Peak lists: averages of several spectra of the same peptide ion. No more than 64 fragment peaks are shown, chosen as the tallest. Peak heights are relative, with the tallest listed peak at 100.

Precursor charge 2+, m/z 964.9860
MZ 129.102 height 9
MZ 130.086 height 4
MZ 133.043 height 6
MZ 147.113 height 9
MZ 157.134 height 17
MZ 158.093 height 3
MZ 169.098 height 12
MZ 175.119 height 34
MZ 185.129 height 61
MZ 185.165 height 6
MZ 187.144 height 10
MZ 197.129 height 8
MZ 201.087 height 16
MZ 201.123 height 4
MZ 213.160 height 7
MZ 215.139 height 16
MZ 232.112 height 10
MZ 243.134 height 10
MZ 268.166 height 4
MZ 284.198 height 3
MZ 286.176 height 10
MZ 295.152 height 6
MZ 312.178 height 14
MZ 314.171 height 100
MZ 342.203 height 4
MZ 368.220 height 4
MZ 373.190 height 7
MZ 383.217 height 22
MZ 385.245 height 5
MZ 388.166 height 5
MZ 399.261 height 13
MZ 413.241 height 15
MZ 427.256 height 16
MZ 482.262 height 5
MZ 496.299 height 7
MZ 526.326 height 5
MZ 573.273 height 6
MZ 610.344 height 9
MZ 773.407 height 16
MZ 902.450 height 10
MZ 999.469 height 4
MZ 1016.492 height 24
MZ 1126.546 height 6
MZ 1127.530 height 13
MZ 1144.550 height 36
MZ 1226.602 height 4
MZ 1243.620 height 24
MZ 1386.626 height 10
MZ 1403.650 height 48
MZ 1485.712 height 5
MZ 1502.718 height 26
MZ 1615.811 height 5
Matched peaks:
- 175.119: y1 +R
- 312.178: y2 +H
- 383.217: y3 +A
- 496.299: y4 +I
- 610.344: y5 +N
- 773.407: y6 +Y
- 902.450: y7 +E
- 1016.492: y8 +N
- 1144.550: y9 +Q
- 1243.620: y10 +V
- 1403.650: y11 +C[Carbamidomethyl]
- 1502.718: y12 +V
- 1615.811: y13 +I
- 185.129: b2 +IA
- 314.171: b3 +E
- 427.256: b4 +I
- 526.326: b5 +V
- 158.093: y1-NH3
- 295.152: y2-NH3
- 999.469: y8-NH3
- 1126.546: y9-H2O
- 1127.530: y9-NH3
- 1226.602: y10-NH3
- 1386.626: y11-NH3
- 157.134: a2
- 286.176: a3
- 399.261: a4
- 185.165: internal IV-CO
- 201.087: internal AE
- 213.160: internal IV
- 215.139: internal EI-CO
- 243.134: internal EI
- 342.203: internal EIV
- 373.190: internal IVC[Carbamidomethyl]
- 388.166: internal C[Carbamidomethyl]VQ
- 413.241: internal AEIV
- 133.043: Imm-C(cam)
Candidate peptides:
1. IAEIVC[Carbamidomethyl]VQNEYNIAHR, confident
Formula: C83H133N25O26S
Bond coverage: 14 of 15
From protein: Pyridoxine 4-dehydrogenase (pdxI, P25906)
Organism: Escherichia coli
Stretches of unproven order: I1-A2

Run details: The sample under study is from Escherichia coli. MS2 fragmentation method: HCD.